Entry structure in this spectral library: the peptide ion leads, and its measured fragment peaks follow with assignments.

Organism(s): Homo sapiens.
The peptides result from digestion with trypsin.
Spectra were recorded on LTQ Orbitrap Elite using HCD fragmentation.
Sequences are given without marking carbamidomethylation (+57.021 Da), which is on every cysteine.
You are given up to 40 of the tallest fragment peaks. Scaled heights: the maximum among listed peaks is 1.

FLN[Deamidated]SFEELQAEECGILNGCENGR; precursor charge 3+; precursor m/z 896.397
919.4031 [1.000] <y8>, 806.3190 [0.974] <y7>, 692.2780 [0.675] <y6>
1089.5122 [0.332] <y10>, 120.0804 [0.326] <imm(F)>, 902.3787 [0.223] <y8-NH3>
233.1654 [0.216] <a2>, 133.0430 [0.199] <imm(C(cam))>, 1249.5247 [0.194] <y11>
868.3566 [0.187] <b7>, 789.2867 [0.166] <y7-NH3>, 346.1821 [0.157] <y3>
981.4519 [0.152] <b8>, 1109.5115 [0.149] <b9>, 721.3029 [0.142]
201.0863 [0.135] <int(AE)>, 930.3700 [0.127], 608.2158 [0.117]
475.2260 [0.112] <y4>, 1180.5459 [0.110] <b10>, 808.3099 [0.094]
1032.4755 [0.087] <y9>, 635.2551 [0.085] <y5>, 739.3283 [0.083] <b6>
1181.5709 [0.081], 2455.1934 [0.081], 259.0911 [0.080] <int(EE)>
1378.5939 [0.080] <y12>, 869.3724 [0.079], 218.0592 [0.077] <int(CG)>
331.1429 [0.076] <int(CGI)>, 175.1183 [0.071] <y1>, 261.1566 [0.070] <b2>
143.1178 [0.069], 1162.5133 [0.068], 129.0654 [0.068]
1072.4858 [0.065] <y10-NH3>, 371.1893 [0.065] <int(ELQ)>, 555.2595 [0.065]
232.1405 [0.064] <y2>
Assignment confidence: 0.95

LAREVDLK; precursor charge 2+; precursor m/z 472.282
684.3665 [1.000] <b6>, 260.1967 [0.326] <y2>, 147.1126 [0.293] <y1>
129.1021 [0.261] <y1-H2O>, 130.0861 [0.158] <y1-NH3>, 797.4523 [0.098] <b7>
612.3828 [0.074], 815.4707 [0.038], 569.3445 [0.035] <b5>
242.1862 [0.034] <y2-H2O>, 541.3481 [0.031] <a5>, 571.2859 [0.028]
586.3721 [0.028], 342.6865 [0.027] <b6++>, 341.2283 [0.027] <b3>
814.4731 [0.027], 453.2447 [0.023] <b4-NH3>, 470.2697 [0.022] <b4>
271.1760 [0.020], 483.2182 [0.017], 667.3472 [0.017] <b6-NH3>
769.4565 [0.017] <a7>, 830.4808 [0.017] <y7>, 500.2433 [0.017] <int(REVD)>
157.1330 [0.013] <a2>, 442.2759 [0.013] <a4>, 685.5188 [0.013]
185.1282 [0.013] <b2>, 812.4499 [0.012] <y7-H2O>, 324.2015 [0.012] <b3-NH3>
385.2302 [0.012], 147.0975 [0.012], 463.7761 [0.011] <prec-NH3++>
260.2322 [0.011], 375.2271 [0.011] <y3>, 666.3595 [0.011] <b6-H2O>
463.2757 [0.011] <prec-H2O++>, 711.8605 [0.010], 644.3671 [0.010]
Assignment confidence: 0.99

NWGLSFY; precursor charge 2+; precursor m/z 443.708
136.0753 [1.000] <imm(Y)>, 120.0806 [0.952] <imm(F)>, 165.0540 [0.835]
182.0801 [0.813] <y1>, 301.1297 [0.383] <b2>, 358.1499 [0.277] <b3>
273.1342 [0.269] <a2>, 244.1097 [0.158] <int(WG)>, 702.3588 [0.148]
651.0505 [0.134]
Assignment confidence: 0.95

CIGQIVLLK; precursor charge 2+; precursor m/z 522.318
246.1270 [1.000] <a2>, 567.2776 [0.503], 129.1020 [0.456] <y1-H2O>
770.5124 [0.455] <y7>, 569.2570 [0.361], 496.2393 [0.347]
147.1125 [0.294] <y1>, 262.1400 [0.276], 120.0807 [0.247]
680.3607 [0.185], 133.0431 [0.155] <a1>, 886.3528 [0.152]
409.2086 [0.146], 229.0999 [0.144], 299.1717 [0.141] <int(IGQ)>
398.2393 [0.141] <int(GQIV)>, 130.0860 [0.132] <y1-NH3>, 226.1191 [0.128]
530.1877 [0.119], 373.2814 [0.113] <y3>, 187.1434 [0.110]
511.3231 [0.106], 260.1972 [0.100] <y2>, 244.1298 [0.096]
186.0872 [0.093], 472.3503 [0.083] <y4>, 159.0773 [0.080]
161.0372 [0.077], 213.0868 [0.076], 866.4195 [0.076]
937.5096 [0.074], 773.3087 [0.073], 274.1212 [0.070] <b2>
187.0708 [0.069], 155.1178 [0.069], 658.2847 [0.063]
401.1466 [0.061], 280.1385 [0.060], 585.4297 [0.059] <y5>
207.1124 [0.058]
Assignment confidence: 0.99

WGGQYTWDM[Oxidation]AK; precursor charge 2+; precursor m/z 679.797
159.0913 [1.000] <imm(W)>, 130.0649 [0.351], 170.0597 [0.279]
1108.5049 [0.204] <y10-CH4SO>, 767.3380 [0.202] <y6>, 930.3951 [0.197] <y7>
866.4012 [0.183] <y7-CH4SO>, 666.2927 [0.180] <y5>, 703.3417 [0.176] <y6-CH4SO>
1172.5026 [0.168] <y10>, 132.0805 [0.160], 480.2111 [0.147] <y4>
301.1290 [0.140] <b3>, 244.1087 [0.137] <b2>, 120.0805 [0.135]
227.0820 [0.133], 365.1844 [0.126] <y3>, 412.1598 [0.109] <b4-NH3>
602.2925 [0.107] <y5-CH4SO>, 284.1012 [0.102], 129.1019 [0.101] <y1-H2O>
1051.4736 [0.099], 136.0752 [0.099] <imm(Y)>, 1115.4801 [0.094] <y9>
318.1552 [0.085], 147.1125 [0.081] <y1>, 416.2116 [0.080] <y4-CH4SO>
218.1500 [0.072] <y2>, 186.0864 [0.072] <int(GQ)>, 256.1071 [0.071]
130.0842 [0.058] <y1-NH3>, 243.1075 [0.050] <int(GGQ)>, 301.1861 [0.048] <y3-CH4SO>
199.0864 [0.048], 1052.4910 [0.046], 175.0865 [0.044]
133.0427 [0.043], 403.1578 [0.042] <int(TWD)>, 384.1646 [0.041]
547.2271 [0.040]
Assignment confidence: 0.99